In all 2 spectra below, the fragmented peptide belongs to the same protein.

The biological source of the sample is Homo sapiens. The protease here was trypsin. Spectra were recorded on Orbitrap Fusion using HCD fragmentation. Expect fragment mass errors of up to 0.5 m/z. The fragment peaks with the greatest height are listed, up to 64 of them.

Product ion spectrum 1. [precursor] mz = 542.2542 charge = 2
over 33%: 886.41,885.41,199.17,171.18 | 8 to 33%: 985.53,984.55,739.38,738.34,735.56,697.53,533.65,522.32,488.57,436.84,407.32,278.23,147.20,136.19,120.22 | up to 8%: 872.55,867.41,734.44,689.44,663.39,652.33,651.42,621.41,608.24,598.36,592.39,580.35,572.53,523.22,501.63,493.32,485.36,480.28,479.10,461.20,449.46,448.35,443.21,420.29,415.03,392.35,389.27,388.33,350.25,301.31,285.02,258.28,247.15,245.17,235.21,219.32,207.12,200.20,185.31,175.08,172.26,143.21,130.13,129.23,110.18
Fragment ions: 147.20 is y1, 278.23 is y2, 407.32 is y3, 522.32 is y4, 651.42 is y5, 738.34 is y6, 885.41 is y7, 443.21 is y7++, 984.55 is y8, 199.17 is b2, 129.23 is y1-H2O, 130.13 is y1-NH3, 389.27 is y3-H2O, 867.41 is y7-H2O, 171.18 is a2, 533.65 is precursor-H2O++, 120.22 is imm F, 739.38 is y6 isotope, 886.41 is y7 isotope
Call: VVFSEDEMK (confidence 0.99)

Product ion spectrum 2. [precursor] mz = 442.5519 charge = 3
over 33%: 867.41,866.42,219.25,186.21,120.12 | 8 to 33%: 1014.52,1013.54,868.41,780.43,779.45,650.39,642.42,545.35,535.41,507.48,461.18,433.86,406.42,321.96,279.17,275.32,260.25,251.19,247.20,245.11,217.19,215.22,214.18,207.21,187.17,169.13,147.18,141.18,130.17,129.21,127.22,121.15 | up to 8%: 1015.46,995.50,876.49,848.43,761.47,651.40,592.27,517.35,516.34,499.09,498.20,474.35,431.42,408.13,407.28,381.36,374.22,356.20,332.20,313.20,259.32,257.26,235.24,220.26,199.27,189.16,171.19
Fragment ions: 147.18 is y1, 275.32 is y2, 406.42 is y3, 535.41 is y4, 650.39 is y5, 779.45 is y6, 866.42 is y7, 433.86 is y7++, 1013.54 is y8, 507.48 is y8++, 214.18 is b2, 313.20 is b3, 461.18 is b8++, 129.21 is y1-H2O, 257.26 is y2-H2O, 761.47 is y6-H2O, 381.36 is y6-H2O++, 848.43 is y7-H2O, 995.50 is y8-H2O, 186.21 is a2, 120.12 is imm F, 407.28 is y3 isotope, 651.40 is y5 isotope, 780.43 is y6 isotope, 867.41 is y7 isotope, 1014.52 is y8 isotope
Call: NVVFSEDEMKK (confidence 0.99)

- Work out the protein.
  Carbamoyl-phosphate synthase [ammonia], mitochondrial (CPS1, P31327).

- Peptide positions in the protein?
  NVVFSEDEMKK (1140-1150), VVFSEDEMK (1141-1149).

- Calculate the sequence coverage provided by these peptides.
  11 of 1500 residues, which is 1%.